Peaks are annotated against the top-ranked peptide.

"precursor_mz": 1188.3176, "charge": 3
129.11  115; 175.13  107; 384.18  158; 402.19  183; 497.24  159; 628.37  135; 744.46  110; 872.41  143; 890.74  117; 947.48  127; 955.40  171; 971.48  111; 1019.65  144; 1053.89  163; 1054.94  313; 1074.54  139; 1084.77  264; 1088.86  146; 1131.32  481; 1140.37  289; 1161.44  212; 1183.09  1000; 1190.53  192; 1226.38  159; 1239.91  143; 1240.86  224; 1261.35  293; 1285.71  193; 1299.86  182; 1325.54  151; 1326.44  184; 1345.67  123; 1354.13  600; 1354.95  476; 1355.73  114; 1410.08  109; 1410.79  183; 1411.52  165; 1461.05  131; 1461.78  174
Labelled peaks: 175.13 [y(1) +R], 971.48 [y(8)], 1084.77 [y(9) +L], 1053.89 [y(18)++], 1161.44 [y(20)++ +SK], 1325.54 [y(23)++ +EAQ], 1354.13 [y(24)++ +G], 1410.08 [y(25)++ +L], 1461.05 [y(26)++ +T], 402.19 [b(4)], 744.46 [b(7) +LQT], 955.40 [b(18)++], 1140.37 [b(21)++ +KEL], 497.24 [b(5)-H2O], 1074.54 [b(20)-H2O++], 384.18 [b(4)-H2O or y(3)-NH3], 1054.94 [y(28)+++ or b(29)+++], 1131.32 [y(30)+++ or b(21)-H2O++]
Plausible peptides:
- ATQTLQTLGEAQSKGEHQKELSILELLNTLLR - highly likely, 90%
PTMs: none | Molecular formula: C154H264N44O52 | Matched intensity: 45% | Bond coverage: 12 of 31 | Protein match: Myb-binding protein 1A (Mybbp1a, Q7TPV4) | Residues: 1060-1091 | Species: Mus musculus | Precursor neutral mass: 3561.931 Da

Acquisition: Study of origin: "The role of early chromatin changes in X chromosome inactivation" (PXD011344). Sample origin: Mus musculus. Sample conditions: strain: TX1072 female embryonic stem cell line or derived clone; material: embryonic stem cell nuclear extract; extract: anti-FLAG immunoprecipitation, on-bead digest. For digestion, trypsin was used. Fragmentation was carried out by HCD, with Orbitrap Fusion as the instrument. The fragment scans are low resolution (about ±0.5 m/z).